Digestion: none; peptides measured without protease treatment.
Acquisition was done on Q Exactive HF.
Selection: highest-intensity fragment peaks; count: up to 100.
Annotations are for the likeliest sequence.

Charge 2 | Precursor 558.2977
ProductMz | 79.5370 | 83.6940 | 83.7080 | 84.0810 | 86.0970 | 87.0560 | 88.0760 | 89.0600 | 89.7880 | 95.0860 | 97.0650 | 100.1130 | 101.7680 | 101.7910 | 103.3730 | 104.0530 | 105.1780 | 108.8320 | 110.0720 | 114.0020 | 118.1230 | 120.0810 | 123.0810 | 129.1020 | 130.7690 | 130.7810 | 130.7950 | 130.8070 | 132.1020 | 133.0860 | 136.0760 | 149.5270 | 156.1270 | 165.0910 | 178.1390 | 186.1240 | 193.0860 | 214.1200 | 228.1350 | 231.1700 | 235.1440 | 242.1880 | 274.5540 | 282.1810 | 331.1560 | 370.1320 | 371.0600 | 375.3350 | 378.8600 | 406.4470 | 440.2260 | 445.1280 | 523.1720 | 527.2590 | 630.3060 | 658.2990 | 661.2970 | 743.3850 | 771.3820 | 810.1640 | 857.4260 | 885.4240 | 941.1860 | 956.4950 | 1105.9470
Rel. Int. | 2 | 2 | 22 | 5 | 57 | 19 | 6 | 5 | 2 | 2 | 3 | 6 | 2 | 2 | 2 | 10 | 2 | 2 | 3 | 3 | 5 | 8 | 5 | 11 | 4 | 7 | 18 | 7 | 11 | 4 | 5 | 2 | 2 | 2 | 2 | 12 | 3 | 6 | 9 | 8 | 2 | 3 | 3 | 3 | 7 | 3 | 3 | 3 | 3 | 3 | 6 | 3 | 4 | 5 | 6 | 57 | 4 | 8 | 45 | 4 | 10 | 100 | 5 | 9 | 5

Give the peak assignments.
mz,ion
132.1020,y1 +L
231.1700,y2 +V
440.2260,b4
527.2590,b5 +S
658.2990,b6 +M
771.3820,b7 +L
885.4240,b8 +N
630.3060,a6
743.3850,a7
857.4260,a8
186.1240,internal NV-CO
214.1200,internal NV
228.1350,internal LN
86.0970,Imm-L/I
87.0560,Imm-N
104.0530,Imm-M

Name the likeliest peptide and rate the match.
RPADSMLNVL
Estimated confidence: firm